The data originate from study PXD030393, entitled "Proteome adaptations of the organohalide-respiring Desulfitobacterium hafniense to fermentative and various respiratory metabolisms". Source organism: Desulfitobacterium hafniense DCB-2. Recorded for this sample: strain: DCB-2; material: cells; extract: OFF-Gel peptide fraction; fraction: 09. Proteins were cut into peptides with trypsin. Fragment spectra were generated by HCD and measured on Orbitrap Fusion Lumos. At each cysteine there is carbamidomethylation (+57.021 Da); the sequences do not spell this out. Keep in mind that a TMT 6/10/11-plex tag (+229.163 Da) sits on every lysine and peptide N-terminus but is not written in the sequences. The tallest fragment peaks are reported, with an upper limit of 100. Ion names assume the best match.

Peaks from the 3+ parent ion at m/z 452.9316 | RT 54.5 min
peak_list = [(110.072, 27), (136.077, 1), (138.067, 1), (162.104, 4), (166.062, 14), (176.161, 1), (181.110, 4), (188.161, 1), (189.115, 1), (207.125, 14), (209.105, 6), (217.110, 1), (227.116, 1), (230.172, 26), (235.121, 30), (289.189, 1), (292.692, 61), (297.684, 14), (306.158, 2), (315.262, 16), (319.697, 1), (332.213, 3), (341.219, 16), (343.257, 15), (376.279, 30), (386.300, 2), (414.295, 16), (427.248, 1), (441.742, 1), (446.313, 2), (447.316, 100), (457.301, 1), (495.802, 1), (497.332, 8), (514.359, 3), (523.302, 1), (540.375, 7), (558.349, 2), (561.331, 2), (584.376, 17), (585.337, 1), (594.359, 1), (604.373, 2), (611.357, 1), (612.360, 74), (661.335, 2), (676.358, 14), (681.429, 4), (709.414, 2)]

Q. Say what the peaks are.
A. 376.279 is y1; 447.316 is y2; 584.376 is y3; 292.692 is y3^2; 681.429 is y4; 341.219 is y4^2; 343.257 is b1; 414.295 is b2; 561.331 is b3; 676.358 is b4; 497.332 is b3-CH4SO; 612.360 is b4-CH4SO; 709.414 is b5-CH4SO; 315.262 is a1; 386.300 is a2; 181.110 is int(HA-CO); 207.125 is int(PH-CO); 209.105 is int(HA); 235.121 is int(PH); 306.158 is int(PHA); 110.072 is H immonium; 230.172 is tag ion

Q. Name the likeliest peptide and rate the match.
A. IAM[+15.9949]DPHAK (99%)

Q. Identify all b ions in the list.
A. b1, b2, b3 and b4.